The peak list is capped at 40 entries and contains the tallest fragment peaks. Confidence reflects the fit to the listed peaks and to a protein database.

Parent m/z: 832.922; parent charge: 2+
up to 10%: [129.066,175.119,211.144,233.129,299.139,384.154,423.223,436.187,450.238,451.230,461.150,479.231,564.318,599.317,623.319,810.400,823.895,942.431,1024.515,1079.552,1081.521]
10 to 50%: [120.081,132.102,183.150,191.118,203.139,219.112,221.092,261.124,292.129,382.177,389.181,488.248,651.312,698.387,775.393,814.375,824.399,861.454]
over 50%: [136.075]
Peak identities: Y immonium (136.075); int PYQ (389.181); b2 (219.112); y1 (132.102); precursor-NH3++ (824.399); int PYQV (488.248); F immonium (120.081); a2 (191.118); int PYQVY (651.312); int PL-CO (183.150); y2 (203.139); int PYQVYY (814.375); int YQ (292.129); int YP (261.124); b3 (382.177); int PLPYQV (698.387); int YG (221.092); int YYG (384.154); int YP-CO (233.129); b4 (479.231); int PLPYQ (599.317); b9 (1079.552); int GA (129.066); int PL (211.144); y4 (423.223)
Suggested sequence: AFYPLPYQVYYGAL
How sure: 0.99
Calculated monoisotopic mass: 1663.8286 Da | Matched intensity: 77% | Backbone bonds with an ion: 7 of 13 | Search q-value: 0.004 | Source protein: Presequence protease, mitochondrial (SMACR_03968, A0A8S9A362) | Measured neutral mass: 1663.829 Da | Cleavage: one end was not made by the enzyme | Order not fixed by the main ion series: A1-F2, L5-V9, Y11-G12

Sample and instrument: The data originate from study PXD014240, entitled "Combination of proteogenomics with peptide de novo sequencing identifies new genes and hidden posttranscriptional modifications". Sample species: Sordaria macrospora. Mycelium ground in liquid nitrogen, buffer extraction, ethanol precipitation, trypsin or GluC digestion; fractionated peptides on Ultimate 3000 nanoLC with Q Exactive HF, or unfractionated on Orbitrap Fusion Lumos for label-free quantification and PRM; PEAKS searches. Conditions of this sample: strain: R19027 (wild type); genotype: wild type; genome: PRJNA391581; material: mycelium; time: 7 days; medium: BMM liquid medium; method: trypsin digestion, pH 8. The protease here was trypsin.